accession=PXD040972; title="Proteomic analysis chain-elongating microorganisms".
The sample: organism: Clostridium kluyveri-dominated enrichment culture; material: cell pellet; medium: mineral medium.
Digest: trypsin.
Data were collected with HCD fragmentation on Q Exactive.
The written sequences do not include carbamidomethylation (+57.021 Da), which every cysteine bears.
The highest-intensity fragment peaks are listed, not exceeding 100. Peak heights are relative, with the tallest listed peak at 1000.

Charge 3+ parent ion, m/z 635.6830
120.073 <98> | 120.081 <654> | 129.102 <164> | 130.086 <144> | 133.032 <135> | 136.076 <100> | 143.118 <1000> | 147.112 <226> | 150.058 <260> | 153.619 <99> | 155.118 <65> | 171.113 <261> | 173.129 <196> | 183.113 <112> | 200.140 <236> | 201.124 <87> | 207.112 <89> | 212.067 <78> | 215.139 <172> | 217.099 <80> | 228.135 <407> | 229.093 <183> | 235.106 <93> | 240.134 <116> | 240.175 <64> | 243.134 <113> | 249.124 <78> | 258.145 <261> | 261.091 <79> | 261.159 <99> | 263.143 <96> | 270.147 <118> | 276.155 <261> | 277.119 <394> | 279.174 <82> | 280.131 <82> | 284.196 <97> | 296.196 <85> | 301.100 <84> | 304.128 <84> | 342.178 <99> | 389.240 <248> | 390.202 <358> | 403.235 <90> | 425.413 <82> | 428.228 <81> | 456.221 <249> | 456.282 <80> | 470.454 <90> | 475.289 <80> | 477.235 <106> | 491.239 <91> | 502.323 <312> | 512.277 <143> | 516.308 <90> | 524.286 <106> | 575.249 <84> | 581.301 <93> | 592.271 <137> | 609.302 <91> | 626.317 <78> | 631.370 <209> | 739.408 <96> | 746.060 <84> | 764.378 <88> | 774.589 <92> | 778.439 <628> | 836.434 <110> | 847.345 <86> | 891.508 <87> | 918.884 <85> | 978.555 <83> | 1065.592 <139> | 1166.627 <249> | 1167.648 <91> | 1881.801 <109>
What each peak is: 147.112 [y1+ +K]; 276.155 [y2+ +E]; 389.240 [y3+ +L]; 502.323 [y4+ +L]; 631.370 [y5+ +E]; 778.439 [y6+ +F]; 891.508 [y7+ +L]; 978.555 [y8+ +S]; 1065.592 [y9+ +S]; 1166.627 [y10+ +T]; 171.113 [b2+ +GI]; 284.196 [b3+ +L]; 512.277 [b5+ +NN]; 626.317 [b6+ +N]; 739.408 [b7+ +I]; 129.102 [y1-H2O+]; 130.086 [y1-NH3+]; 258.145 [y2-H2O+]; 524.286 [y9-H2O++]; 609.302 [b6-NH3+]; 143.118 [a2+]; 173.129 [internal SL-CO]; 183.113 [internal SL-H2O]; 200.140 [internal LN-CO]; 201.124 [internal SL]; 215.139 [internal IT]; 228.135 [internal LN]; 229.093 [internal NN]; 243.134 [internal EL]; 249.124 [internal FE-CO]; 261.159 [internal LF]; 277.119 [internal FE]; 342.178 [internal LNN]; 390.202 [internal LFE]; 456.221 [internal LNNN]; 477.235 [internal SLFE]; 120.081 [Imm-F]
Proposed sequence: GILNNNITSSLFELLEK [confident]
PTMs: none | Calculated mass: 1904.0255 Da | Error: +0.9 ppm | Matched intensity: 69% | Cleavages seen: 14 of 16 | Observed mass: 1904.027 Da | Order taken from the database: G1-I2